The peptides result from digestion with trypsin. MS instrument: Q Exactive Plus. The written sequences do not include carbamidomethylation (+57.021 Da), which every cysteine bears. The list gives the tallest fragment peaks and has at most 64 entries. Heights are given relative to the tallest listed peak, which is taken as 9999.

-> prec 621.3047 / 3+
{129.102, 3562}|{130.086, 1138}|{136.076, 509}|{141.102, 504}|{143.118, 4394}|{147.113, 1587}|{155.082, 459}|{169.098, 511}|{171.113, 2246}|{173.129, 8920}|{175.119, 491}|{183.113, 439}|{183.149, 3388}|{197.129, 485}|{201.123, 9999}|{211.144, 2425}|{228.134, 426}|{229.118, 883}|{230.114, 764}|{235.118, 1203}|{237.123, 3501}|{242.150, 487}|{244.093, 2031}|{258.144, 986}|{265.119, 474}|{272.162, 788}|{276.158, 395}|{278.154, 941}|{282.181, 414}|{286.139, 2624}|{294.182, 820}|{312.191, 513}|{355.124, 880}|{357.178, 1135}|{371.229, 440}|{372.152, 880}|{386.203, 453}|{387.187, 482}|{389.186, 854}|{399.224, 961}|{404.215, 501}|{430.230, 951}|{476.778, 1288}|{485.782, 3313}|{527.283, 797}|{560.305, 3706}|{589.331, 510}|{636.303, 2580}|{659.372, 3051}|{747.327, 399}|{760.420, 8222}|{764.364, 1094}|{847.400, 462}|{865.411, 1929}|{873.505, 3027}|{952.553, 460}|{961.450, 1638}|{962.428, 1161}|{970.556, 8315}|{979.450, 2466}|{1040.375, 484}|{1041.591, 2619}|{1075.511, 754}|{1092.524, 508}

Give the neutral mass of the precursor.
1860.892 Da, from (m/z − 1.00728) × 3.

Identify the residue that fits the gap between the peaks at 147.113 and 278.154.
Measured gap 131.041 versus residue mass 131.040: a match to methionine (M).

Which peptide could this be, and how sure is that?
AVDLQDQINTQTQEMK
Chance of being right: 99%

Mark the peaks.
129.102 [y1-H2O], 130.086 [y1-NH3], 143.118 [a2], 147.113 [y1], 171.113 [b2], 258.144 [a3], 278.154 [y2], 286.139 [b3], 357.178 [internal DLQ], 371.229 [a4], 372.152 [internal QDQ], 389.186 [y3-H2O], 399.224 [b4], 527.283 [b5], 636.303 [y5], 747.327 [y6-NH3], 764.364 [y6], 847.400 [y7-H2O], 865.411 [y7], 961.450 [y8-H2O], 962.428 [y8-NH3], 979.450 [y8], 1075.511 [y9-NH3]